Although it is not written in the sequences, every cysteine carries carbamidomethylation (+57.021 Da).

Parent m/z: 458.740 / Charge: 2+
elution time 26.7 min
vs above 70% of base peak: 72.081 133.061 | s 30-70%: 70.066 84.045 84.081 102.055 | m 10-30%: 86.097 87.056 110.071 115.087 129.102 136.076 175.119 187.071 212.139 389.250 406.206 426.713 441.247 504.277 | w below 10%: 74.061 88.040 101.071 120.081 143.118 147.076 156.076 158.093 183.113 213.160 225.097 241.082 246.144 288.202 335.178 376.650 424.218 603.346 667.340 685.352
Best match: DLQQSLVN
Assignment confidence: outside chance
Not ruled out: EEDLAALR (outside chance)
Different peptides fit this precursor.
Identified fragments for the first candidate: y1 (133.061), b6 (685.352), b6-H2O (667.340), a1 (88.040), immonium V (72.081), immonium Q-NH3 (84.045), immonium L/I (86.097), immonium N (87.056), immonium Q (101.071)

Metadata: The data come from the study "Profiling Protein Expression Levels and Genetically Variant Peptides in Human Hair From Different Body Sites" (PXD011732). This sample is of Homo sapiens origin. Digestion of the proteins employed trypsin. MS instrument: Q Exactive | fragmentation: HCD.